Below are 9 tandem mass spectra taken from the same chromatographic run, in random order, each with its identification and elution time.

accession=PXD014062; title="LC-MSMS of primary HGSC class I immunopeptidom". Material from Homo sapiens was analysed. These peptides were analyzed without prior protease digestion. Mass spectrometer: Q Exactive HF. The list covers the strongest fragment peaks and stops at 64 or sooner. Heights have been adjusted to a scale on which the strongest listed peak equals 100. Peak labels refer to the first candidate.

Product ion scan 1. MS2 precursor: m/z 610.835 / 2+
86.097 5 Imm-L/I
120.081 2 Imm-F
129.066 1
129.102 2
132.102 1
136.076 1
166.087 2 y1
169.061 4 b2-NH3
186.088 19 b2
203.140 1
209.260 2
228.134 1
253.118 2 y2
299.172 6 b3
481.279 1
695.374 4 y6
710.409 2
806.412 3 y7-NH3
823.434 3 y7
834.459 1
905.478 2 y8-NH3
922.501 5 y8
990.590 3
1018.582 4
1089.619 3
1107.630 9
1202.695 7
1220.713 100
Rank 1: GQIVQSKINSF, 99%
Probable second peptide in the scan: RPRTPPEAIAL/2 at m/z 610.86, with 132.102 (y1), 203.140 (y2), 710.409 (y7), 834.459 (b7), 1018.582 (b9), 1089.619 (b10)
Eluted at 59.1 min

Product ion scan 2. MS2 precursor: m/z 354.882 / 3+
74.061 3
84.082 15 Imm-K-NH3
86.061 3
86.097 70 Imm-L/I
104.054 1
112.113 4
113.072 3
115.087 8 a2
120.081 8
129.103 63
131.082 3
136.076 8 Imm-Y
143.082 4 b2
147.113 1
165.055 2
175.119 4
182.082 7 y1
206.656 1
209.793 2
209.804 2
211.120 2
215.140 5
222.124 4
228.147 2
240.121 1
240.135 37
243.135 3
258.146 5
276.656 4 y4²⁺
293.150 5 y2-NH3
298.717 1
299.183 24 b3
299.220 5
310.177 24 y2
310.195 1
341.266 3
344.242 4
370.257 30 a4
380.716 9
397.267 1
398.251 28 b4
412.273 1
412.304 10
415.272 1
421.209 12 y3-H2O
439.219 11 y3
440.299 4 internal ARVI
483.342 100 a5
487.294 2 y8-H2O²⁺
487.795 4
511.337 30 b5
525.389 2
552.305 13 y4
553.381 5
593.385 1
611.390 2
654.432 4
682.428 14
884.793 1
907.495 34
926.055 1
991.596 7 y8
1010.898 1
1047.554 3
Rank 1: AARVIIEKY, 99%
Eluted at 43.9 min

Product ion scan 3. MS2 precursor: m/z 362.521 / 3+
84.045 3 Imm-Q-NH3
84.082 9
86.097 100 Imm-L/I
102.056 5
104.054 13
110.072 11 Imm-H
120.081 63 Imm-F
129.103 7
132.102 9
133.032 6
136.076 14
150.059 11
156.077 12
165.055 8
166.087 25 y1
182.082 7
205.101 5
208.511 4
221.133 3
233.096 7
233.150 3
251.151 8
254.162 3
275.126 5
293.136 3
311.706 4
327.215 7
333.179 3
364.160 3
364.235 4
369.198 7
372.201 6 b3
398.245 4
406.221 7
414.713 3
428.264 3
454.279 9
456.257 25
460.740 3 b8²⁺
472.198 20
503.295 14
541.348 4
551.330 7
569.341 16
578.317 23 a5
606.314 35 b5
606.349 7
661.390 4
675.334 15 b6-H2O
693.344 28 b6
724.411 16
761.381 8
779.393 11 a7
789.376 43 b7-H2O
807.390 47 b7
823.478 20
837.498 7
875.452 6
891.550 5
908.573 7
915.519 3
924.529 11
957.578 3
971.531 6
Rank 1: RQSPHSNLF, 99%
Probable second peptide in the scan: RVAELILHH/3 at m/z 363.22, with 156.077 (y1), 293.136 (y2), 327.215 (b3), 406.221 (y3), 456.257 (b4), 569.341 (b5)
Eluted at 43.8 min

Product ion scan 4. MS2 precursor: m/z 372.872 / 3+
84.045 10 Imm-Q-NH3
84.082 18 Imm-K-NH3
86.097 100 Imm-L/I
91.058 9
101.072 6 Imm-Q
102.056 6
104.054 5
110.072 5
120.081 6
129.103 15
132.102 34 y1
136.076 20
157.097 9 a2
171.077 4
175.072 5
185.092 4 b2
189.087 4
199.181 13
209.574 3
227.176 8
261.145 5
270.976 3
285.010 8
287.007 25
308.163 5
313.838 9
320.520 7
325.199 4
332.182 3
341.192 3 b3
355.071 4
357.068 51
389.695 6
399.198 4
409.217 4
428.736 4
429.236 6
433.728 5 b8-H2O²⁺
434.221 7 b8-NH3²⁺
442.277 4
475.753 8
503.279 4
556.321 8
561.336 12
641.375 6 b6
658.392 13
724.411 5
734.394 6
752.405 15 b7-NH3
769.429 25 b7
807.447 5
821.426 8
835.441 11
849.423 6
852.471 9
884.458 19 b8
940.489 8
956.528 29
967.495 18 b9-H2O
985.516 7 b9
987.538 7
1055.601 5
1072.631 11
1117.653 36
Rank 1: SPRKTAQDTL, 99%
Eluted at 22.5 min

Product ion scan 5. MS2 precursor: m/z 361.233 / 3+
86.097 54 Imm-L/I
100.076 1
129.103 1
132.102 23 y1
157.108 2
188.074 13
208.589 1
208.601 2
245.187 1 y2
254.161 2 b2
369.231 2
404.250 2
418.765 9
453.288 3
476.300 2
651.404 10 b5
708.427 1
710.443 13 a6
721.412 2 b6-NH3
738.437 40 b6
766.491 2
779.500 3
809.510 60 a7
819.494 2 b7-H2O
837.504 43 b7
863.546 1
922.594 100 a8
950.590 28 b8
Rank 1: RPQLRSVLL, 99%
Eluted at 67.0 min

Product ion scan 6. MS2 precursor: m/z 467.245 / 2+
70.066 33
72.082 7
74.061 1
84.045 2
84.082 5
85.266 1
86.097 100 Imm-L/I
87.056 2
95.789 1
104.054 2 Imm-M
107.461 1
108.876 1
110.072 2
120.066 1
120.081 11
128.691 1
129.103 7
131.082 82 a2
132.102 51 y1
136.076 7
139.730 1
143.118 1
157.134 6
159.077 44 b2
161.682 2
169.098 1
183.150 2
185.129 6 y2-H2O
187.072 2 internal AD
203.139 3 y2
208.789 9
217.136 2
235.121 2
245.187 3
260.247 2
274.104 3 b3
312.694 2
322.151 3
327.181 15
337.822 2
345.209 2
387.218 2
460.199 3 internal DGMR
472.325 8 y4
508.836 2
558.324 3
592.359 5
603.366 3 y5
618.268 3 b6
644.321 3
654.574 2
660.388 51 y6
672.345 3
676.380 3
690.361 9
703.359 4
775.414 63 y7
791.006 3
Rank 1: SADGMRLAL, 99%
Eluted at 73.9 min

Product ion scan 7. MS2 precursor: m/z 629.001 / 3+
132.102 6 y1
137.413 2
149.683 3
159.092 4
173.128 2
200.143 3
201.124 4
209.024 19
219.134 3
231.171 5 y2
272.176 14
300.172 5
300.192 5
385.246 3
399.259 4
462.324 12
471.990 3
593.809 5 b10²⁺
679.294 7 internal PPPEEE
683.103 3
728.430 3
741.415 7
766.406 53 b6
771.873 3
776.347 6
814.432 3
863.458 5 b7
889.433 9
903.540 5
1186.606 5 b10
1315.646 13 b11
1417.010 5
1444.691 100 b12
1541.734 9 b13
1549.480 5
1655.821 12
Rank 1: MIRDHLPPPEEEPLVL, 99%
Eluted at 84.5 min

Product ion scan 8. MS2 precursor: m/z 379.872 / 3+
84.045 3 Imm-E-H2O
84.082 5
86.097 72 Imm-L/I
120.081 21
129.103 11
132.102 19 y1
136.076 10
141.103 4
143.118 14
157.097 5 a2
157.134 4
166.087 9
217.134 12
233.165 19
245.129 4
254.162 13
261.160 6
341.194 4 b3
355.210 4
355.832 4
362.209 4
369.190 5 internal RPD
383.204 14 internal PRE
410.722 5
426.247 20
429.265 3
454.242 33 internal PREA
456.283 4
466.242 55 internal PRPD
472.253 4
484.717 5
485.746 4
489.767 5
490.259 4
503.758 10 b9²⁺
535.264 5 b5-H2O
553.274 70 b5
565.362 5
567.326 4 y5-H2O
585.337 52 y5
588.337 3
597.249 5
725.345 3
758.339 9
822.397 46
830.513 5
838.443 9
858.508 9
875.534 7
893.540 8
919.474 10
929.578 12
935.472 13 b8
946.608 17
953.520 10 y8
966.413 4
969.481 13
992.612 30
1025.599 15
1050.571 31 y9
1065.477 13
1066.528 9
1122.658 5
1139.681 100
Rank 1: SPRPDPREAL, 99%
Eluted at 39.0 min

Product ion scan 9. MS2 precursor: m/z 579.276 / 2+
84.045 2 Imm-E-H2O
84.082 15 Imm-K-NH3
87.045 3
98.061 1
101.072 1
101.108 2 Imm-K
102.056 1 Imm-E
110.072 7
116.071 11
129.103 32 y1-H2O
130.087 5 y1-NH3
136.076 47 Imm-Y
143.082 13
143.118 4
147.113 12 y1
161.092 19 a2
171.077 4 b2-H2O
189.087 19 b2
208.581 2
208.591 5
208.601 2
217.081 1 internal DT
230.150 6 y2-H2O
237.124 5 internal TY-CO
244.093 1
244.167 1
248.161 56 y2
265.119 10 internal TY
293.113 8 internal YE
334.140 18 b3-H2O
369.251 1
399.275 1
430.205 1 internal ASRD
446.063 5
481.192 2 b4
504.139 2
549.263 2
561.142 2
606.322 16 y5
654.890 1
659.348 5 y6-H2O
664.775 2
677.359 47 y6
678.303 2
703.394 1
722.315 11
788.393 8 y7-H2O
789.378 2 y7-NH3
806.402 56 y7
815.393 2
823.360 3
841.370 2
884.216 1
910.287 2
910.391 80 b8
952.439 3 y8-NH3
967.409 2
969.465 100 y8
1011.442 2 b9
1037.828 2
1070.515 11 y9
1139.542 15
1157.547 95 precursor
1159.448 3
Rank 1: STYEASRDTK, 99%
Eluted at 11.2 min